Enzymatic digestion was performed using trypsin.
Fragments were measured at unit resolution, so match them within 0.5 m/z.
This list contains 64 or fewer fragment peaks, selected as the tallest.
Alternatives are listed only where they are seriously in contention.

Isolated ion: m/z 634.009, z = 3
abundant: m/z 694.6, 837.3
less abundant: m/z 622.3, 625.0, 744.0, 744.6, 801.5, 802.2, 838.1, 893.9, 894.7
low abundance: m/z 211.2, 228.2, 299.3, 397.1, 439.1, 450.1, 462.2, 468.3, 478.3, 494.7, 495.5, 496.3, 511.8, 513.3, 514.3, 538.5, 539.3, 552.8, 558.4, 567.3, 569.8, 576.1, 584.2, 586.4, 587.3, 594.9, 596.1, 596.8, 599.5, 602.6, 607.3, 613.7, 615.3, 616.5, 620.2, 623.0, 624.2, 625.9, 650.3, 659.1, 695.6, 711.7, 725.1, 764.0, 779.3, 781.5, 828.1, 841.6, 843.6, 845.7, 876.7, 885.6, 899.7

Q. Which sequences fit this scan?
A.
1. LNADVAQISIDKNTLER 0.99

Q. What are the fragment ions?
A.
- b2, 228.2
- y9 2+, 538.5
- y10 2+, 594.9
- y5-NH3, 615.3
- y11 2+, 659.1
- y12 2+, 694.6
- y13 2+, 744.0
- y14 2+, 801.5
- y15-H2O 2+, 828.1
- y15 2+, 837.3
- y16 2+, 893.9

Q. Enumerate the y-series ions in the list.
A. y9, y10, y11, y12, y13, y14, y15 and y16.

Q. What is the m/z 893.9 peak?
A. m/z: 893.9 | Ion: y16 2+ | Description: the last 16 residues (NADVAQISIDKNTLER), charge 2+

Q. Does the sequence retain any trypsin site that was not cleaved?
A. 1 skipped, after K12.

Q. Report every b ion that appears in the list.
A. b2.